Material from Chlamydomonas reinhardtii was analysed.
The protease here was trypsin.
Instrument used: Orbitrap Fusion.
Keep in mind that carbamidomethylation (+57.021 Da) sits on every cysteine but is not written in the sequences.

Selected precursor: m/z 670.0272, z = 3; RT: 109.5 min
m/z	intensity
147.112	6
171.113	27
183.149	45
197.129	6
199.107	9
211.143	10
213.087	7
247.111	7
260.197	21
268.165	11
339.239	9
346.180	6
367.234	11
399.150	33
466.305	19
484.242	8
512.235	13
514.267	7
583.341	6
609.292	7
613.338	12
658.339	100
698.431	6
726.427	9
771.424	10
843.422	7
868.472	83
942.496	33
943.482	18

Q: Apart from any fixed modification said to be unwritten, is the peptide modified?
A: Yes. To report: oxidation on M6.

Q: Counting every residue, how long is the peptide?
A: 19 residues long.

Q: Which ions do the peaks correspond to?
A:
- y1+ +K, 147.112
- y2+ +L, 260.197
- y6+, 658.339
- y7+ +L, 771.424
- y8+ +P, 868.472
- b2+ +VP, 197.129
- b3+ +A, 268.165
- b4+ +V, 367.234
- b5+ +V, 466.305
- b6+ +M[Oxidation], 613.338
- b7+ +L, 726.427
- b9+ +TD, 942.496
- a4+, 339.239
- a7+, 698.431
- int. AV, 171.113
- int. PL-CO, 183.149
- int. PT, 199.107
- int. PL, 211.143
- int. DP, 213.087
- int. VM[Oxidation], 247.111
- int. VVM[Oxidation], 346.180
- int. PDAD, 399.150
- int. PDADL, 512.235
- int. PAVVM[Oxidation], 514.267
- int. PLPDAD, 609.292

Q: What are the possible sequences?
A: VPAVVM[Oxidation]LTDPTPLPDADLK
Chance of being right: 0.99
Close rivals: none found

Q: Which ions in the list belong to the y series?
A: y1, y2, y6, y7 and y8.

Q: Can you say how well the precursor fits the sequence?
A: Calculated m/z: 670.0272; error: 0.0 ppm.

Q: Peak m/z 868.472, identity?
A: The ion at m/z 868.472 is y8+, corresponding to the last 8 residues (PLPDADLK), charge 1+.

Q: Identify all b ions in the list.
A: b2, b3, b4, b5, b6, b7 and b9.